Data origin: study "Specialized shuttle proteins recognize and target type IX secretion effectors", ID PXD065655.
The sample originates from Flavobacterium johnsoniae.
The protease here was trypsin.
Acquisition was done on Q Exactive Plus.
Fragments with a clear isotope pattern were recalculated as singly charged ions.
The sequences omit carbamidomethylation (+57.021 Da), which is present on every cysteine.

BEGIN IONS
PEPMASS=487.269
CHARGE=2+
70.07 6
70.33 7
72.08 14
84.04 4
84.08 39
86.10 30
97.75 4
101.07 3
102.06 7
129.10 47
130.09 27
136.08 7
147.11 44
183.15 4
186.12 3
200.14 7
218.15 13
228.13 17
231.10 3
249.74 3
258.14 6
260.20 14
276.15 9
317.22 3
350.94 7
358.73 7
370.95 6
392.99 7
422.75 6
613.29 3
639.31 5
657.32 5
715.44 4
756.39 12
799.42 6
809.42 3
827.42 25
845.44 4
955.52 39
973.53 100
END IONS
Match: EEIREVAK
Estimated probability: 99%
Mods: none | Molecular formula: C41H72N12O15 | Theoretical neutral mass: 972.5240 Da | Explained intensity: 71% | Observed mass: 972.523 Da
Peak assignments:
| m/z | ion |
|---|---|
| 72.08 | imm. V |
| 84.04 | imm. E-H2O |
| 84.08 | imm. K-NH3 |
| 86.10 | imm. L/I |
| 102.06 | a1 |
| 129.10 | y1-H2O |
| 130.09 | y1-NH3 |
| 147.11 | y1 |
| 200.14 | y2-H2O |
| 218.15 | y2 |
| 231.10 | a2 |
| 317.22 | y3 |
| 422.75 | y7^2+ |
| 639.31 | b5-H2O |
| 657.32 | b5 |
| 715.44 | y6 |
| 756.39 | b6 |
| 809.42 | b7-H2O |
| 827.42 | b7 |
| 973.53 | precursor |